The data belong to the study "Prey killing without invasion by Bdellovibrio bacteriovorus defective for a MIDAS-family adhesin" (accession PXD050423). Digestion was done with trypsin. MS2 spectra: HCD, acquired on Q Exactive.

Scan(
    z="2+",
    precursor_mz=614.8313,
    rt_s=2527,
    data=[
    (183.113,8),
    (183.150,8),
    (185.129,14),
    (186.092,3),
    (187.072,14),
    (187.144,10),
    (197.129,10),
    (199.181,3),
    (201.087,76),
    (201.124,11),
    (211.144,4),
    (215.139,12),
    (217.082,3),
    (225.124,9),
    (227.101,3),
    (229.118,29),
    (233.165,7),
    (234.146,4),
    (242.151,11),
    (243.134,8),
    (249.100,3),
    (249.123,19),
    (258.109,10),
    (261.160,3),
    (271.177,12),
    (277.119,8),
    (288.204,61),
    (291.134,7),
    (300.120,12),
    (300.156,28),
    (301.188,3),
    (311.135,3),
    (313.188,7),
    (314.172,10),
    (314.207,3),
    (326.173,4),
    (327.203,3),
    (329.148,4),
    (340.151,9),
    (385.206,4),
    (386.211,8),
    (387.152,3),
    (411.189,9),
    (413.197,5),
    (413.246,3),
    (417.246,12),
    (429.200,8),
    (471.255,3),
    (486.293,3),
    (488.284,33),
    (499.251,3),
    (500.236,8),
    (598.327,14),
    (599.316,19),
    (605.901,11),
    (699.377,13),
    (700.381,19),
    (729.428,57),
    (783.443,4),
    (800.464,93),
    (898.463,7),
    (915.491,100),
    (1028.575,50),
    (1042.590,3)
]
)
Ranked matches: {"AELDALQAEIR": "almost certain"}
Mods: none
Molecular formula: C52H89N15O19
Calculated mass: 1227.6459 Da
Error: +1.7 ppm
Matched intensity: 76%
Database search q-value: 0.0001
Order taken from the database: A1-E2, L6-Q7, I10-R11
Fragment ions: y2 288.204; y3 417.246; y4 488.284; y6 729.428; y7 800.464; y8 915.491; y9 1028.575; b2 201.087; b3 314.172; b4 429.200; b5 500.236; y2-NH3 271.177; y4-NH3 471.255; y5-H2O 598.327; y5-NH3 599.316; y7-NH3 783.443; y8-NH3 898.463; b4-H2O 411.189; int AL 185.129; int DA 187.072; int LD-CO 201.124; int EL-CO 215.139; int EL-H2O 225.124; int LD 229.118; int LQ 242.151; int EL 243.134; int LDA 300.156; int QAE-H2O 311.135; int ALQ 313.188; int QAE 329.148